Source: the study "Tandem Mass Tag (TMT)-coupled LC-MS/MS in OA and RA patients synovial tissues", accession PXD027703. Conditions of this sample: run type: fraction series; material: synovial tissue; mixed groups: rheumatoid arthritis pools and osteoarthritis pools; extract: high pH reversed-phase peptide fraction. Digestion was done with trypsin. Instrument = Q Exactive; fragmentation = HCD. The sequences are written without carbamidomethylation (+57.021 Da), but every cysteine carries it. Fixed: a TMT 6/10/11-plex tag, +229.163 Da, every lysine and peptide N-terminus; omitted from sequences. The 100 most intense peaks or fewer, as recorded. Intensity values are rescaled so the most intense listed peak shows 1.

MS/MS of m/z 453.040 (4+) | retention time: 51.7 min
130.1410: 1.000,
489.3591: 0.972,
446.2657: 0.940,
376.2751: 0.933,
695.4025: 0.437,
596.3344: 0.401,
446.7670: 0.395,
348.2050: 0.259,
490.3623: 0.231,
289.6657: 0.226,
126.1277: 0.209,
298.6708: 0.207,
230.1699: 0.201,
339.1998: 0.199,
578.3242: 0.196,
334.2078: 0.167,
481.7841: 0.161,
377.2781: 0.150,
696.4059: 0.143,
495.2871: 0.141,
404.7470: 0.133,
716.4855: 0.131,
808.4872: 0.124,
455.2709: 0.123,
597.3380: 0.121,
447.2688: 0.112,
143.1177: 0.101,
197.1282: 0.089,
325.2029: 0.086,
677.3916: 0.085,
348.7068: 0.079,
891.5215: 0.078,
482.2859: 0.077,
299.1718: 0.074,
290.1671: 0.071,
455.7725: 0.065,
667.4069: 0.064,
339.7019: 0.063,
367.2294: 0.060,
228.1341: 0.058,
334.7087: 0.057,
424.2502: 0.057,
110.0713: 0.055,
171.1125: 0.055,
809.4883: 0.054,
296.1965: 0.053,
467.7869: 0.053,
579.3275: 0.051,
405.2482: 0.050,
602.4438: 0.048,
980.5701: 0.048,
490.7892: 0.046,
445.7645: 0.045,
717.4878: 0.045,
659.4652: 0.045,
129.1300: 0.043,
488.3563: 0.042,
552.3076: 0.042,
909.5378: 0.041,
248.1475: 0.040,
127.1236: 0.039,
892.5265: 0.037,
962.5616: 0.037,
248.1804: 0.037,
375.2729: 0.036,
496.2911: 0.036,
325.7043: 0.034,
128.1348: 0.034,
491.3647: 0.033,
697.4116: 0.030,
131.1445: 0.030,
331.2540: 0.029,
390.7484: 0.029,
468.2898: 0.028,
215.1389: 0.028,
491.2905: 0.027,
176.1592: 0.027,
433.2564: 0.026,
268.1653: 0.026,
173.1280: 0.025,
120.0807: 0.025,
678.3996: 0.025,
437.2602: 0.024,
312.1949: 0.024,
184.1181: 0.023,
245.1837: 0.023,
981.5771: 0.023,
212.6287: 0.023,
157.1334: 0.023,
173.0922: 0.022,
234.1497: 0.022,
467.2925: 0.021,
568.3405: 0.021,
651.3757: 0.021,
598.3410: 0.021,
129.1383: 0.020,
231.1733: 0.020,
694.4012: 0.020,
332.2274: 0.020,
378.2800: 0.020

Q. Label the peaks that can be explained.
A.
ion	m/z
imm(H)	110.0713
reporter	126.1277
reporter	127.1236
reporter	128.1348
reporter	129.1300
reporter	129.1383
reporter	130.1410
reporter	131.1445
int LG-CO	143.1177
int LG	171.1125
int AT	173.0922
b1++	184.1181
int LT-H2O	197.1282
b2++	212.6287
int LT	215.1389
int LGG	228.1341
tag ion	230.1699
tag ion iso1	231.1733
y2++	245.1837
b3++	248.1475
b4-H2O++	289.6657
b4-H2O++ iso1	290.1671
b4++	298.6708
int ALGG	299.1718
b5-H2O++	339.1998
b5-H2O++ iso1	339.7019
b5++	348.2050
b5++ iso1	348.7068
b1+	367.2294
y1+	376.2751
y1+ iso1	377.2781
y1+ iso2	378.2800
b6++	404.7470
b6++ iso1	405.2482
b2+	424.2502
b7-H2O++	446.2657
b7-H2O++ iso1	446.7670
b7-H2O++ iso2	447.2688
b7++	455.2709
b7++ iso1	455.7725
a3+	467.2925
b8-H2O++	481.7841
b8-H2O++ iso1	482.2859
y2+	489.3591
y2+ iso1	490.3623
b8++	490.7892
b8++ iso1	491.2905
y2+ iso2	491.3647
b3+	495.2871
b3+ iso1	496.2911
a4+	568.3405
b4-H2O+	578.3242
b4-H2O+ iso1	579.3275
b4+	596.3344
b4+ iso1	597.3380
b4+ iso2	598.3410
y3+	602.4438
y4+	659.4652
a5+	667.4069
b5-H2O+	677.3916
b5-H2O+ iso1	678.3996
b5+	695.4025
b5+ iso1	696.4059
b5+ iso2	697.4116
y5+	716.4855
y5+ iso1	717.4878
b6+	808.4872
b6+ iso1	809.4883
b7-H2O+	891.5215
b7-H2O+ iso1	892.5265
b7+	909.5378
b8-H2O+	962.5616
b8+	980.5701
b8+ iso1	981.5771

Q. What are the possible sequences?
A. HGATVLTALGGILK
Estimated probability: 99%

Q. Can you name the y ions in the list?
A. y1, y2, y3, y4 and y5.

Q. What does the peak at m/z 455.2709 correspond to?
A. m/z 455.2709, ion b7++, the first 7 residues (HGATVLT), charge 2+.